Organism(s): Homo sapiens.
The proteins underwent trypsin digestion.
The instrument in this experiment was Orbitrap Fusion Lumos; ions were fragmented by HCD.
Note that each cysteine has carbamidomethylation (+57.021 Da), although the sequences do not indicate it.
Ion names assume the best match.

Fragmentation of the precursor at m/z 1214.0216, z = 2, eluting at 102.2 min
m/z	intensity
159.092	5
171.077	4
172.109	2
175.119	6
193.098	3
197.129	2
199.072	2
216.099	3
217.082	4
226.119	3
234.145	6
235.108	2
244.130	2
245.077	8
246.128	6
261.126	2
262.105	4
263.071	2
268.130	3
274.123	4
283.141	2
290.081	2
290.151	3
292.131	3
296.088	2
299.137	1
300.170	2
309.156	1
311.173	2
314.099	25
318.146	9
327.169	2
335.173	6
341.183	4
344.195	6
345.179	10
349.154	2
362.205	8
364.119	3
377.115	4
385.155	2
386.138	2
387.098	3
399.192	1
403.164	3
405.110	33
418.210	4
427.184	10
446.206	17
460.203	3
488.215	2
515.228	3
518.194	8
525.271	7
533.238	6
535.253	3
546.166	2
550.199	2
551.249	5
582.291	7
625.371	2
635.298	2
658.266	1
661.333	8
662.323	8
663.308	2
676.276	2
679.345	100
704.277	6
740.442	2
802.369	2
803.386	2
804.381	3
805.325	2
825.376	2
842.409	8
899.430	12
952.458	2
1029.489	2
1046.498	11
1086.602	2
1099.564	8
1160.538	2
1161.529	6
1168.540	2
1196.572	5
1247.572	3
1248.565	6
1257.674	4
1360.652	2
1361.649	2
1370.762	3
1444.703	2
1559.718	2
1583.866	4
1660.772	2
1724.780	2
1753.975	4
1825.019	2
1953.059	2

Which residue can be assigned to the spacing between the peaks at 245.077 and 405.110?
Observed 160.033, residue mass 160.031, matched to cysteine (C) with carbamidomethylation.

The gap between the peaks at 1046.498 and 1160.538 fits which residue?
Delta = 114.040; match: asparagine (N) (residue mass 114.043).

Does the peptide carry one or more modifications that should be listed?
Yes, it is modified: deamidation on N1 and oxidation on M8.

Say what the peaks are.
159.092 imm(W) | 216.099 QS internal | 217.082 a2 | 234.145 y2 | 245.077 b2 | 246.128 CL-CO internal | 261.126 M(+15.99)L internal | 263.071 DM(+15.99) internal | 274.123 CL internal | 290.081 EC internal | 292.131 YQ internal | 300.170 LW internal | 318.146 GYP internal | 344.195 y3-H2O | 345.179 y3-NH3 | 349.154 SNF internal | 362.205 y3 | 364.119 TDM(+15.99) internal | 377.115 a3 | 385.155 ECL-H2O internal | 387.098 b3-H2O | 403.164 ECL internal | 405.110 b3 | 446.206 PGYQ internal | 460.203 CLW internal | 518.194 b4 | 525.271 y4 | 533.238 PGYQS internal | 550.199 WTDM(+15.99) internal | 582.291 y5 | 661.333 y6-H2O | 662.323 y6-NH3 | 676.276 a5 | 679.345 y6 | 704.277 b5 | 805.325 b6 | 825.376 y7-NH3 | 842.409 y7 | 899.430 y8 | 1046.498 y9 | 1160.538 y10 | 1247.572 y11 | 1360.652 y12 | 1361.649 y12 iso1

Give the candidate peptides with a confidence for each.
N(+0.98)ECLWTDM(+15.99)LSNFGYPGYQSK, 99%

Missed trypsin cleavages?
The peptide contains none.

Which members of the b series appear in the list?
b2, b3, b4, b5 and b6.

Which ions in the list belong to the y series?
y2, y3, y4, y5, y6, y7, y8, y9, y10, y11 and y12.

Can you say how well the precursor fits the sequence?
The theoretical m/z is 1214.0170, which gives an error of +3.8 ppm.